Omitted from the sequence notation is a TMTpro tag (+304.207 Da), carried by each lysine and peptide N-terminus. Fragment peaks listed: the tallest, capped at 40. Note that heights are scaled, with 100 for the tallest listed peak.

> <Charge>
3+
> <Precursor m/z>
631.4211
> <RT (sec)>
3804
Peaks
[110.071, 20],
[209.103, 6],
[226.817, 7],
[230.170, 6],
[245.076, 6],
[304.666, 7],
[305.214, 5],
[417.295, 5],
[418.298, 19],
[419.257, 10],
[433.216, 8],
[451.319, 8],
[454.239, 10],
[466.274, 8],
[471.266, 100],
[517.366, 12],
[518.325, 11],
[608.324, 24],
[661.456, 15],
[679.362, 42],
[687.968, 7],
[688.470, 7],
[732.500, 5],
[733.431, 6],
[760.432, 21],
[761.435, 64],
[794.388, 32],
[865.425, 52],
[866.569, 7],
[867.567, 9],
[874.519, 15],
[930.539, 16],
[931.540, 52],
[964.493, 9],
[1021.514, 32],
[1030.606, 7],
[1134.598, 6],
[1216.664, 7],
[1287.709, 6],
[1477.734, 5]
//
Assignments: y1 at 451.319, y3 at 661.456, y7++ at 687.968, b1 at 419.257, b2 at 518.325, intact tag at 305.214, y7++ isotope at 688.470
Best candidate: NVPLKAPLK
Confidence: 90%
Mass error: -1.4 ppm
Share of listed intensity explained: 9%
Cleavages seen: 4 of 8
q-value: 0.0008

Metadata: The material is from Bdellovibrio bacteriovorus HD100. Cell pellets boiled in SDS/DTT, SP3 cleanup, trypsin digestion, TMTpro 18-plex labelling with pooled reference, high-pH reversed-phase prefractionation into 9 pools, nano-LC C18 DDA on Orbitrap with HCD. Sample conditions: strain: HD100 and K-12 MG1655; material: cell pellet; genotype: wild type; medium: Ca/HEPES buffer. Protein digestion was performed with trypsin. The measurements were made on Orbitrap Fusion Lumos.